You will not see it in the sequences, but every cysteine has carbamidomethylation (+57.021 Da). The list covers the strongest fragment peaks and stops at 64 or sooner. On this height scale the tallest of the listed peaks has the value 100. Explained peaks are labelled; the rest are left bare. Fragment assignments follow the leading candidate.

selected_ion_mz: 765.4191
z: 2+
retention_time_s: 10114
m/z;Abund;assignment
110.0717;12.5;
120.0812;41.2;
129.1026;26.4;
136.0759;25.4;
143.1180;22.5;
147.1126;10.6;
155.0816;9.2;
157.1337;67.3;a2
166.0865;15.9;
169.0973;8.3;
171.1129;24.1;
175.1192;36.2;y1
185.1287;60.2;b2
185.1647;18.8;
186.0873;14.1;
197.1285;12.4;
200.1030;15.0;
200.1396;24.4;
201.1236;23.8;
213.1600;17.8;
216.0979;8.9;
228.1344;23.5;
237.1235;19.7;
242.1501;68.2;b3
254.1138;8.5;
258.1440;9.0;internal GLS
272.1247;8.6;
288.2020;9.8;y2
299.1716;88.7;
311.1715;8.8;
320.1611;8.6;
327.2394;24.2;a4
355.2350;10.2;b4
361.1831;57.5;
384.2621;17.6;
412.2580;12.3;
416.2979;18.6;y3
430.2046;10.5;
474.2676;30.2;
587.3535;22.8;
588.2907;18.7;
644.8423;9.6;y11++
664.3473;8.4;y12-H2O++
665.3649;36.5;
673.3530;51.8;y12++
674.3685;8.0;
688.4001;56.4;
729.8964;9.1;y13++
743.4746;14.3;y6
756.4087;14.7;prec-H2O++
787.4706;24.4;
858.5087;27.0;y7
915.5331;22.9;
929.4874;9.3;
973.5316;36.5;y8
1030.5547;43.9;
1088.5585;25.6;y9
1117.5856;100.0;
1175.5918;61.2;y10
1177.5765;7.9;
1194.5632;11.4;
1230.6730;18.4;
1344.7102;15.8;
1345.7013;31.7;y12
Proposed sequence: AIGLSDN[Deamidated]DVLDKLR
Probability: 99%
Modified residues: deamidation on N7
Calculated mass: 1528.8097 Da
Error: +9.1 ppm
Bond coverage: 11 of 13
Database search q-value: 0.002

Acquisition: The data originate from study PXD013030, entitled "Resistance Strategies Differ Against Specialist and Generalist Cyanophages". Sample details: organism: Synechococcus; treatment: cyanophage infection. The proteins were cleaved with trypsin. These are HCD spectra acquired on Q Exactive.